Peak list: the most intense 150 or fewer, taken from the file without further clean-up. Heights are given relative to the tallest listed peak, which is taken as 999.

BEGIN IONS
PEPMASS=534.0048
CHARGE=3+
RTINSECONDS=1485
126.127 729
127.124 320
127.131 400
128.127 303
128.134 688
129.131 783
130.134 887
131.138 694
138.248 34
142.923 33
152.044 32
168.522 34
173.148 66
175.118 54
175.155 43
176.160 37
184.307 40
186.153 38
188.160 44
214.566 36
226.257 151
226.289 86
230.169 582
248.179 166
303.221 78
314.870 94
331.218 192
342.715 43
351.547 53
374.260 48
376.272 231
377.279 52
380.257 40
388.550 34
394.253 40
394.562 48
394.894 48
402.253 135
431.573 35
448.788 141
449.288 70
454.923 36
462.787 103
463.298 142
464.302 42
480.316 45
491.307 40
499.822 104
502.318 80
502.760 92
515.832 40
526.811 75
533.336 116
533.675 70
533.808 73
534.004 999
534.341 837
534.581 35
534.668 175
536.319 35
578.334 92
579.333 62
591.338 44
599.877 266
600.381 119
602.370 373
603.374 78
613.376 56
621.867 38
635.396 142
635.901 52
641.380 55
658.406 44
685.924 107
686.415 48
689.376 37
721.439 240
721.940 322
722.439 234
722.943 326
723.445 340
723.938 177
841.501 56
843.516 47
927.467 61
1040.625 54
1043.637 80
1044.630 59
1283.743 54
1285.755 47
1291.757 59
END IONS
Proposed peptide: [TMT6plex]-TAPAAK[TMT6plex]PEK[TMT6plex], 99%
Elemental formula: C64[13C]12H129N14[15N]3O19; Calculated mass: 1598.9964 Da; Precursor mass error: -2.4 ppm; Share of listed intensity explained: 64%; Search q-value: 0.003; From protein: Tuberin (TSC2, P49815); Position in protein: 1160-1168; Precursor neutral mass: 1598.993 Da; Order taken from the database: P3-A4, P7-E8
Matched peaks: {"126.127": "tag reporter", "127.124": "tag reporter", "127.131": "tag reporter", "128.127": "tag reporter", "128.134": "tag reporter", "129.131": "tag reporter", "130.134": "tag reporter", "131.138": "tag reporter", "230.169": "intact tag", "303.221": "a(1)", "331.218": "b(1)", "374.260": "a(2)", "376.272": "y(1)", "377.279": "y(1) iso1", "402.253": "b(2)", "480.316": "y(4)²⁺", "491.307": "b(6)-NH3²⁺", "499.822": "b(6)²⁺", "515.832": "y(5)²⁺", "534.004": "parent³⁺", "534.341": "parent³⁺ iso1", "599.877": "y(7)²⁺", "600.381": "y(7)²⁺ iso1", "602.370": "y(3)", "603.374": "y(3) iso1", "635.396": "y(8)²⁺", "635.901": "y(8)²⁺ iso1", "641.380": "b(5)"}

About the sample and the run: The sample was sourced from Homo sapiens. The protein sample was treated with trypsin for digestion. The measurements used Orbitrap Fusion as the mass spectrometer and HCD for fragmentation.